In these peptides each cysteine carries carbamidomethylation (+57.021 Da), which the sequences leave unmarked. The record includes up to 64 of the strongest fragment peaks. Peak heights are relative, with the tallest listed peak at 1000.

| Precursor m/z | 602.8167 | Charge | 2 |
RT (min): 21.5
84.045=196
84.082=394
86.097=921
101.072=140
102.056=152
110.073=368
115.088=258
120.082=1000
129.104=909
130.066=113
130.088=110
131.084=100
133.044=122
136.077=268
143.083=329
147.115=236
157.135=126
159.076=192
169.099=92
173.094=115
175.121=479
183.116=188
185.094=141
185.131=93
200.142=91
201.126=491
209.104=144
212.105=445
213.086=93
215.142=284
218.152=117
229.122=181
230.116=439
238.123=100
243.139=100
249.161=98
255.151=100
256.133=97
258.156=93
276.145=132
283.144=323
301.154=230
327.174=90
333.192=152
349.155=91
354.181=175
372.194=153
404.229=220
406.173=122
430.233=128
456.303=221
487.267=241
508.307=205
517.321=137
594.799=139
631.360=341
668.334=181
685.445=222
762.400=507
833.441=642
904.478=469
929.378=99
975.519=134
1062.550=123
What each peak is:
  175.121 y1 +R
  333.192 y3 +SA
  404.229 y4 +A
  517.321 y5 +L
  631.360 y6 +N
  762.400 y7 +M
  833.441 y8 +A
  904.478 y9 +A
  975.519 y10 +A
  1062.550 y11 +S
  143.083 b2 +AA
  230.116 b3 +S
  301.154 b4 +A
  372.194 b5 +A
  212.105 b3-H2O
  283.144 b4-H2O
  354.181 b5-H2O
  115.088 a2
  157.135 int LA-CO
  185.131 int LA
  86.097 imm(L/I)
Peptide matches: {"AASAAAMNLASAR": "99%"}
Mods: none; Molecular formula: C48H85N17O17S; Theoretical neutral mass: 1203.6030 Da; Error: +13.1 ppm; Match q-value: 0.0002; Protein match: Serine/arginine repetitive matrix protein 2 (SRRM2, Q9UQ35); Residues: 2234-2246; Species: Homo sapiens; Measured neutral mass: 1203.619 Da

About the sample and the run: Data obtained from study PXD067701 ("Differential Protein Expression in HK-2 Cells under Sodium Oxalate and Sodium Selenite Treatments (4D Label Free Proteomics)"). Derived from Homo sapiens. Experimental condition: strain: HK-2; material: cells. The peptides come from proteins digested with trypsin. Tandem mass spectra were obtained on Q Exactive by means of HCD fragmentation.